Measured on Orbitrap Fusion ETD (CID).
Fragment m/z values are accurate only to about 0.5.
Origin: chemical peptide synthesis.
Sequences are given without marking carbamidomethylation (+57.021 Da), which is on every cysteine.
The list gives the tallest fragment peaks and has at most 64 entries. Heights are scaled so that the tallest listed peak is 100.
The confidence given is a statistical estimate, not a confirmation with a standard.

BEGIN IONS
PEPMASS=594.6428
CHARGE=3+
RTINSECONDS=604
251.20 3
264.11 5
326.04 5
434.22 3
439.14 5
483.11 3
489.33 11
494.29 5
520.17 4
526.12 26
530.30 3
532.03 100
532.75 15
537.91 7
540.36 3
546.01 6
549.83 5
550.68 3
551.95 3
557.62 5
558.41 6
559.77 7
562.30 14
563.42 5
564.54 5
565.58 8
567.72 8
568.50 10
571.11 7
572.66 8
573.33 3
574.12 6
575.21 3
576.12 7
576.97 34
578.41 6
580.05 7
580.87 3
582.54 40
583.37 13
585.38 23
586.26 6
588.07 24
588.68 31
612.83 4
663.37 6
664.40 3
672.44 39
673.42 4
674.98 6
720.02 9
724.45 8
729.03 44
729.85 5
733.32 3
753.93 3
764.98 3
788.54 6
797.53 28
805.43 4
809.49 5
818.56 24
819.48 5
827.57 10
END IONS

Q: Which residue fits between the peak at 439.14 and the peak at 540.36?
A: The two peaks differ by 101.22; this matches threonine (T), residue mass 101.05.

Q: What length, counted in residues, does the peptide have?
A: 15 amino acid residues.

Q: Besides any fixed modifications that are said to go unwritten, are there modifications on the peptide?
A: No, nothing to report.

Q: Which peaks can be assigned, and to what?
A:
434.22,y4
489.33,y8²⁺
672.44,y11²⁺
729.03,y12²⁺
797.53,y13²⁺
532.03,y13³⁺
439.14,b4
540.36,b5
805.43,b7
818.56,b14²⁺
720.02,y12-H2O²⁺
588.68,prec-H2O³⁺

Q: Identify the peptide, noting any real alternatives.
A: STHLTQHHRIHTGEK, 99%

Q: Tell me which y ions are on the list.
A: y4, y8, y11, y12 and y13.

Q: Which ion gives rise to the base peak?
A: At m/z 532.03: y13³⁺, corresponding to the last 13 residues (HLTQHHRIHTGEK), charge 3+.